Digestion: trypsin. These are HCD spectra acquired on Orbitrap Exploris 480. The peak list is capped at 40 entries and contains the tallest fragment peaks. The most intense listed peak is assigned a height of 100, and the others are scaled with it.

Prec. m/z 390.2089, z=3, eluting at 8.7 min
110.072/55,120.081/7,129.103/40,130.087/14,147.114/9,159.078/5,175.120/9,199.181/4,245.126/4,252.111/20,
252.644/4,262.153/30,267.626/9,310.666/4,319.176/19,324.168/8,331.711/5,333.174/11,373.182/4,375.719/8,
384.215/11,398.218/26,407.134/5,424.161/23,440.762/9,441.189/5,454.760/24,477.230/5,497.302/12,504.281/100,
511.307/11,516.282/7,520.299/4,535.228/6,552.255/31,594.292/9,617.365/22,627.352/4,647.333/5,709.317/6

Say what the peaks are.
175.120 -> y1 | 262.153 -> y2 | 504.281 -> y4 | 252.644 -> y4^2 | 617.365 -> y5 | 516.282 -> y9^2 | 252.111 -> b2 | 424.161 -> b4 | 552.255 -> b5 | 333.174 -> b6^2 | 245.126 -> y2-17 | 373.182 -> y3-18 | 407.134 -> b4-17 | 535.228 -> b5-17 | 267.626 -> b5-18^2 | 647.333 -> b6-18 | 324.168 -> b6-18^2 | 110.072 -> Imm-H

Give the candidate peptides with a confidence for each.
{"HNGDKILESR": "secure, 99%"}

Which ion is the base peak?
mz=504.281; ion=y4; description=the last 4 residues (LESR), charge 1+

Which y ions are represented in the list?
y1, y2, y4, y5 and y9.

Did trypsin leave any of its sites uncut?
1 missed, following K5.

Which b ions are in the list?
b2, b4, b5 and b6.